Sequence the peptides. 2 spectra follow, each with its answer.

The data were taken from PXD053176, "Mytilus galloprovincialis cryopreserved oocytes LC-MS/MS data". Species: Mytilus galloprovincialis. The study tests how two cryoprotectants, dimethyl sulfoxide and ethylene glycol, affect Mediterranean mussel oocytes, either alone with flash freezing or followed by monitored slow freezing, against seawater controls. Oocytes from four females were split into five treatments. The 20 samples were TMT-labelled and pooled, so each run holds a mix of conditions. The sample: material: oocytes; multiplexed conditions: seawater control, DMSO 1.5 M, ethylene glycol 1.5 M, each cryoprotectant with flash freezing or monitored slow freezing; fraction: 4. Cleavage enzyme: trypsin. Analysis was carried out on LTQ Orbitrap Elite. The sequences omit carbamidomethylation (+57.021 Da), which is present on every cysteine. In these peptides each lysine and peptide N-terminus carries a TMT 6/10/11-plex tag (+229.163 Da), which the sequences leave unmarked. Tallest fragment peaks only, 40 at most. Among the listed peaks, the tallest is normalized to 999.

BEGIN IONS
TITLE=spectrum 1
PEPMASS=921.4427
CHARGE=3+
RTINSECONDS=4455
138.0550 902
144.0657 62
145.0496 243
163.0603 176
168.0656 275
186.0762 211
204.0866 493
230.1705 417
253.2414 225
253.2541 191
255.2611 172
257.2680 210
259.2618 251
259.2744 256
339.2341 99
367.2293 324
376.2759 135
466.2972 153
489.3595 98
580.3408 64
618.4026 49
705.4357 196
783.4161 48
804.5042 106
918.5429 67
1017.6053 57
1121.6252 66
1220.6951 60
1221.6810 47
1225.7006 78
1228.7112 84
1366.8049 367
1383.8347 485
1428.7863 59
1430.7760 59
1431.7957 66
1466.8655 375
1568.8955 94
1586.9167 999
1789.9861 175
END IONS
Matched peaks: 376.2759 = y1+, 489.3595 = y2+, 618.4026 = y3+, 705.4357 = y4+, 804.5042 = y5+, 918.5429 = y6+, 1017.6053 = y7+, 367.2293 = b1+, 466.2972 = b2+, 580.3408 = b3+, 339.2341 = a1+, 138.0550 = HexNAc fragment, 144.0657 = HexNAc fragment, 168.0656 = HexNAc-2H2O, 186.0762 = HexNAc-H2O, 204.0866 = HexNAc, 1383.8347 = Y0+, 1586.9167 = Y1+, 1789.9861 = Y2+, 230.1705 = intact tag
Sequence: HVN[Glycan:HexNAc2Hex6]VSELK
Posterior probability: 90%
Mods: an N-glycan of composition HexNAc2Hex6 on N3

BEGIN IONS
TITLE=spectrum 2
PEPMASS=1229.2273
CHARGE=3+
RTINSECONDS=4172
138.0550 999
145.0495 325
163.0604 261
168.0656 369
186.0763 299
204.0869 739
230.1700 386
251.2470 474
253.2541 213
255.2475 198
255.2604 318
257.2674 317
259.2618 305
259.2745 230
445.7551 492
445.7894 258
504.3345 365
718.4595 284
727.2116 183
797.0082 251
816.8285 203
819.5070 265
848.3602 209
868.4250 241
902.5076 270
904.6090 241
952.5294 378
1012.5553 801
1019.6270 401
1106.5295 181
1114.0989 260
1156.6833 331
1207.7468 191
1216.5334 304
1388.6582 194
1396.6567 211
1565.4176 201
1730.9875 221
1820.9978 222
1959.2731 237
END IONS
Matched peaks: 504.3345 = y2+, 718.4595 = y4+, 819.5070 = y5+, 1019.6270 = y7+, 1156.6833 = y8+, 138.0550 = HexNAc fragment, 168.0656 = HexNAc-2H2O, 186.0763 = HexNAc-H2O, 204.0869 = HexNAc, 1012.5553 = Y1++, 1114.0989 = Y2++, 1820.9978 = Y0+, 230.1700 = intact tag
Sequence: N[Glycan:HexNAc2Hex9]GTYHTVTTLQK
Posterior probability: 90%
Mods: an N-glycan of composition HexNAc2Hex9 on N1